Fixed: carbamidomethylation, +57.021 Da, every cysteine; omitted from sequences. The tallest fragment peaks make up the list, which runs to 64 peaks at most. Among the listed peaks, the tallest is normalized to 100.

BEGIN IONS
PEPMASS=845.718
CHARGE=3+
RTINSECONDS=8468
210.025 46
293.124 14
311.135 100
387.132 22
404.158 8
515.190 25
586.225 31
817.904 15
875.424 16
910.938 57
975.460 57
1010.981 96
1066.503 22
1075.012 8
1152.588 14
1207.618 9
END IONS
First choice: (-17.03)-QGSMQAEADEANLYQAENRGELK
ID confidence: probable
Modifications: cyclisation to pyroglutamate on the N-terminus; Elemental formula: C104H163N31O41S; Monoisotopic mass: 2534.1343 Da; Intensity explained: 68%; Backbone bonds with an ion: 7 of 22; Protein match: LPS-assembly protein LptD (lptD, A5VXJ8); Species: Pseudomonas putida; Order not fixed by the main ion series: Q1-M4, E10-L13, Y14-K23
Fragment matches:
387.132 → b4
404.158 → GSMQ internal
515.190 → b5
586.225 → b6
817.904 → y14^2
875.424 → y15^2
910.938 → y16^2
975.460 → y17^2
1010.981 → y18^2
1066.503 → y19-NH3^2
1075.012 → y19^2
1207.618 → y10

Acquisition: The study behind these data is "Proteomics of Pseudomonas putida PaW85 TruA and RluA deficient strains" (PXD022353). The sample material stems from Pseudomonas putida KT2440. Sample conditions: strain: PaW85 (KT2440 isogenic); material: whole cells; genotype: wild type; medium: M9 glucose + casamino acids; time: mid-log phase. Digestion: trypsin. Instrument | LTQ Orbitrap XL.